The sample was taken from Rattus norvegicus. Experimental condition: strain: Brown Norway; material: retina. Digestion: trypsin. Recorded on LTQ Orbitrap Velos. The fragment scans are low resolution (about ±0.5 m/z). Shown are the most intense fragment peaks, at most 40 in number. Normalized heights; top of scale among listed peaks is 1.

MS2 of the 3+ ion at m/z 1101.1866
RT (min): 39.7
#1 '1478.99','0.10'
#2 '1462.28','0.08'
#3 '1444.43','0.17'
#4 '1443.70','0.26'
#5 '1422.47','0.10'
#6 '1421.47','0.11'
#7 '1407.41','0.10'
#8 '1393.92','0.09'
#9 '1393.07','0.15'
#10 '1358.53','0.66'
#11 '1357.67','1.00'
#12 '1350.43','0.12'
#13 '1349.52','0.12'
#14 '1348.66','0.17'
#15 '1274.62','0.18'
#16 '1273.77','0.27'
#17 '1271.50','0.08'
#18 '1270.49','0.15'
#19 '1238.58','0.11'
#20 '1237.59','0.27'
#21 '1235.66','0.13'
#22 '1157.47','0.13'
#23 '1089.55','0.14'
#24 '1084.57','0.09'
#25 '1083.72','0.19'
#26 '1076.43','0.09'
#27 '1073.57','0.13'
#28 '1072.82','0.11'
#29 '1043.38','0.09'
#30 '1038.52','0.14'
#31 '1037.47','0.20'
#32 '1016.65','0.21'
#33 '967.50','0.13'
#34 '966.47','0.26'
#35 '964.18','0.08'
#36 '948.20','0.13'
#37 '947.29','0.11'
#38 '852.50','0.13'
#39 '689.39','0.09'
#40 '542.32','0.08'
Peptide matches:
1) SSGLATAPAPGPERN[Deamidated]HATAEDLGGC[Carbamidomethyl]LVEYMTK (60%)
2) SSGLATAPAPGPER[Deamidated]NHATAEDLGGC[Carbamidomethyl]LVEYMTK (25%)
Localization is not certain.
Peak annotations, assuming the first:
1357.67	y25 2+
1273.77	y23 2+
1443.70	y27 2+
1016.65	b21 2+
1083.72	y19 2+
1393.07	y26 2+
1270.49	y11
1157.47	y10
948.20	y17 2+
1043.38	y8 or y30 3+
1271.50	y11 iso1
542.32	y4
1462.28	b29 2+